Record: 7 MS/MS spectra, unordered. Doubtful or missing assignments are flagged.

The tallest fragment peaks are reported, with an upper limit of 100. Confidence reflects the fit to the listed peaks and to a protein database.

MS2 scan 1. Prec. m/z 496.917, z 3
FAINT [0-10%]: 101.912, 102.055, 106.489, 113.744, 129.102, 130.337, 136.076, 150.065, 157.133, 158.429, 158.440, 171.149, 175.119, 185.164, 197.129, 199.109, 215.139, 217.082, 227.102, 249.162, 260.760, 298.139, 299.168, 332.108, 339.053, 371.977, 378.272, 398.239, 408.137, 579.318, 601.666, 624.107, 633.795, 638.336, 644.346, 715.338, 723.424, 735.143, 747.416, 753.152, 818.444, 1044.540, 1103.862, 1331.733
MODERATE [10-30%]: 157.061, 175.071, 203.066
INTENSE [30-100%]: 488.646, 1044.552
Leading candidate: SDEIPEAAKEIMR
Confidence in the match: 99%
Runners-up: n/a
Formula: C62H105N17O23S | Monoisotopic mass: 1487.7290 Da | Explained intensity: 52% | Protein's organism: Escherichia coli | Precursor neutral mass: 1487.729 Da | Order not fixed by the main ion series: S1-D2, P5-E6, A8-M12
Fragment matches: 1044.552 [y9] | 203.066 [b2] | 175.071 [a2] | 175.119 [y1] | 332.108 [b3] | 818.444 [y7] | 579.318 [y10(2+)] | 747.416 [y6] | 102.055 [immonium E] | 298.139 [internal PEA] | 199.109 [internal PE-CO] | 227.102 [internal PE]

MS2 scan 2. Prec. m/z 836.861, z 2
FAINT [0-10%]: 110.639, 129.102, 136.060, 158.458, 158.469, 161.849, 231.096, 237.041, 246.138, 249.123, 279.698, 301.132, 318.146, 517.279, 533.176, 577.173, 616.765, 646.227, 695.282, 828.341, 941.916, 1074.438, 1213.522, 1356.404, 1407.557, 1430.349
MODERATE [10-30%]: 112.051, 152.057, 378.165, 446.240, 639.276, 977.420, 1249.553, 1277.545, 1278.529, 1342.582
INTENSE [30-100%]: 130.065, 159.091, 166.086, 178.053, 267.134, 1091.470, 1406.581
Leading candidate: KM[+15.9949]AVADSEENWETF
Confidence in the match: 99%
Runners-up: n/a
Formula: C72H105N17O27S | Monoisotopic mass: 1671.7087 Da | Explained intensity: 69% | Protein's organism: Escherichia coli | Precursor neutral mass: 1671.707 Da | Order not fixed by the main ion series: K1-V4, D6-E9
Fragment matches: 267.134 [y2] | 159.091 [immonium W] | 1091.470 [b10] | 166.086 [y1] | 1406.581 [b12] | 446.240 [b4] | 977.420 [b9] | 639.276 [b11(2+)] | 1249.553 [a11] | 1277.545 [b11] | 378.165 [y3-H2O] | 1342.582 [b12-CH4SO] | 695.282 [b12-NH3(2+)] | 249.123 [y2-H2O] | 517.279 [b5] | 828.341 [prec-NH3(2+)] | 231.096 [internal ET] | 1074.438 [b10-NH3] | 301.132 [internal NW] | 318.146 [internal M[+15.9949]AV]

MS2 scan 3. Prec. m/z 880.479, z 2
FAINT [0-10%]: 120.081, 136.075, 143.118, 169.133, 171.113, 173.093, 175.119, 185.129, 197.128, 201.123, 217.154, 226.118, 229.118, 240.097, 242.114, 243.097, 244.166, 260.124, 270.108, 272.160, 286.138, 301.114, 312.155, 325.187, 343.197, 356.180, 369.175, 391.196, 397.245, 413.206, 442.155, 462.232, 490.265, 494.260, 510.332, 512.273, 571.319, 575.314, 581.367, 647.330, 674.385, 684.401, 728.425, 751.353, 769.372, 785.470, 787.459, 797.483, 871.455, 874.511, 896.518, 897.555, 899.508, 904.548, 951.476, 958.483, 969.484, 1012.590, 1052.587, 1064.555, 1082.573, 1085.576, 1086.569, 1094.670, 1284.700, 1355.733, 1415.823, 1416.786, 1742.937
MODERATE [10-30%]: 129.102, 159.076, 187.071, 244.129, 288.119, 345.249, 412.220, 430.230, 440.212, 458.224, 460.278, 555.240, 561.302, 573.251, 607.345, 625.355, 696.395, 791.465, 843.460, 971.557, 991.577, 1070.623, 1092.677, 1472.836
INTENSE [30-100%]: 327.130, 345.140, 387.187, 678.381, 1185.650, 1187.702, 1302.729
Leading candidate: SLFINFRLHWRDR
Confidence in the match: 90%
Runners-up: n/a
Formula: C82H122N26O18 | Monoisotopic mass: 1758.9430 Da | Explained intensity: 7% | Precursor neutral mass: 1758.943 Da | Order not fixed by the main ion series: S1-L2, F3-N5, F6-L8, H9-D12
Fragment matches: 1185.650 [y8] | 991.577 [b8] | 120.081 [immonium F] | 769.372 [y5] | 575.314 [b5] | 175.119 [y1] | 201.123 [b2]

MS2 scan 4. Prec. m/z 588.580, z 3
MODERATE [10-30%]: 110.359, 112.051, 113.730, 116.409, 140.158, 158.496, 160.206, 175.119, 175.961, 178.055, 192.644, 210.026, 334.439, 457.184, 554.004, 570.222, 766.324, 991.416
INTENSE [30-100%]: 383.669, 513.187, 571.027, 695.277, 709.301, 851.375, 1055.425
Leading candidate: HGASC[+57.0215]PVGM[+15.9949]GVSC[+57.0215]SADR
Confidence in the match: 90%
Runners-up: n/a
Formula: C67H110N24O26S3 | Monoisotopic mass: 1762.7185 Da | Explained intensity: 56% | Precursor neutral mass: 1762.718 Da | Order not fixed by the main ion series: H1-C5, P6-V7, G10-V11, S12-D16
Fragment matches: 695.277 [y6] | 513.187 [b5] | 383.669 [b8(2+)] | 1055.425 [y10] | 709.301 [b7] | 851.375 [y8] | 175.119 [y1] | 766.324 [b8] | 457.184 [b9(2+)]

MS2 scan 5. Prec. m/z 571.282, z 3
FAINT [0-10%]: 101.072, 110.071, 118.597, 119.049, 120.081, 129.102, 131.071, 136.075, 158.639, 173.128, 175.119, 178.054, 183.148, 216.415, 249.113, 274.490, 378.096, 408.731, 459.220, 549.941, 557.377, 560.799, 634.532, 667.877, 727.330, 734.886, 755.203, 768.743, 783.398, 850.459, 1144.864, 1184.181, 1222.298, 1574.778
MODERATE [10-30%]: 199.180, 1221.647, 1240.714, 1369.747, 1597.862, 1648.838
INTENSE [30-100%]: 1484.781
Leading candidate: M[+15.9949]DDLTAQALKDFTAR
Confidence in the match: 90%
Runners-up: n/a
Formula: C72H118N20O26S | Monoisotopic mass: 1710.8247 Da | Explained intensity: 12% | Protein's organism: Escherichia coli | Precursor neutral mass: 1710.824 Da | Order not fixed by the main ion series: M1-D3, A6-A14
Fragment matches: 1221.647 [y11] | 378.096 [b3] | 667.877 [y12(2+)] | 120.081 [immonium F] | 175.119 [y1] | 560.799 [y10(2+)] | 101.072 [immonium Q]

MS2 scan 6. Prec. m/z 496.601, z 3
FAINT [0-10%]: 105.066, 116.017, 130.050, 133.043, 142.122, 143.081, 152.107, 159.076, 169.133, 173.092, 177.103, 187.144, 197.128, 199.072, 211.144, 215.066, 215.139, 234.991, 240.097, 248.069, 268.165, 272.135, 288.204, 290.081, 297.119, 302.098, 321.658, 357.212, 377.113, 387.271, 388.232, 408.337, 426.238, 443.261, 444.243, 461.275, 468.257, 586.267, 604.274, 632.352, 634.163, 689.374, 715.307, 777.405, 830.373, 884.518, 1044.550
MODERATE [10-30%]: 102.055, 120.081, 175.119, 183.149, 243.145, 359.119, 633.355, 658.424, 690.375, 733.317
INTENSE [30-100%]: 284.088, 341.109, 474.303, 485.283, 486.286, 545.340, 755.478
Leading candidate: QM[+15.9949]QISLTGEPVLR
Confidence in the match: 90%
Runners-up: n/a
Formula: C63H110N18O21S | Monoisotopic mass: 1486.7814 Da | Explained intensity: 17% | Precursor neutral mass: 1486.781 Da | Order not fixed by the main ion series: Q1-I4, L6-P10
Fragment matches: 486.286 [y9(2+)] | 175.119 [y1] | 102.055 [immonium E] | 288.204 [y2] | 387.271 [y3] | 884.518 [y8] | 586.267 [b5-H2O] | 604.274 [b5]

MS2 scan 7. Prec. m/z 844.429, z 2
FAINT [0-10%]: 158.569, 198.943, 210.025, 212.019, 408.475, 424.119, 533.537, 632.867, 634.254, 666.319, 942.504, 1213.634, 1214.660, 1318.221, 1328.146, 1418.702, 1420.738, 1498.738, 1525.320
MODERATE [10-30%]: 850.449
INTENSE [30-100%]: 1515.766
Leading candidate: ATPPQSGAQPPARAPGGQ
Confidence in the match: 60%
Runners-up: n/a
Precursor neutral mass: 1686.843 Da
Fragment matches: 1515.766 [y16] | 850.449 [y9] | 1498.738 [y16-NH3] | 1418.702 [y15]

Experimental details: The sample originates from Escherichia coli. Proteolytic enzyme: trypsin. Instrument for these spectra: Q Exactive Plus. The peak lists were processed by MaxQuant, which moves fragments of known charge to their 1+ m/z.